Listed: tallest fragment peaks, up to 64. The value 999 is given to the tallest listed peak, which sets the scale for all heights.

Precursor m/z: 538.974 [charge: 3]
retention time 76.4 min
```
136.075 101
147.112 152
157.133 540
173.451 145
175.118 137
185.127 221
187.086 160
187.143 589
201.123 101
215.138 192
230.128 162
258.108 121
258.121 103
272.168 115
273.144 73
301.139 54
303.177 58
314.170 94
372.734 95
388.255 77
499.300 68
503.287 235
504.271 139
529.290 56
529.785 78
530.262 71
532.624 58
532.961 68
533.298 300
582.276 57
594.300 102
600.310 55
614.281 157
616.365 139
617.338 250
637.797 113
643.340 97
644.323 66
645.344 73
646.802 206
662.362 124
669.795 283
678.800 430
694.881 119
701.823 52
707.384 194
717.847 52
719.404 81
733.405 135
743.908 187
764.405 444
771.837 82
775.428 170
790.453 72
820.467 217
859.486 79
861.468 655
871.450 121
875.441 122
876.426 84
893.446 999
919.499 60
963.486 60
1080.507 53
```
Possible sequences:
1. KGNTELLDKIN(+0.98)GALK	0.95
Calculated mass: 1613.8988 Da | Matched intensity: 15% | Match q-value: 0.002 | Protein's organism: Enterocloster citroniae
What each peak is: 147.112 -> y(1) | 388.255 -> y(4) | 503.287 -> y(5) | 616.365 -> y(6) | 372.734 -> y(7)++ | 859.486 -> y(8) | 743.908 -> y(14)++ | 643.340 -> b(6) | 871.450 -> b(8) | 272.168 -> a(3) | 533.298 -> parent-NH3+++

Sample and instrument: Sample conditions: material: cell lysate; treatment: vehicle (DMSO); time: 4 h. The proteins had been digested by trypsin. Instrument = Orbitrap Fusion.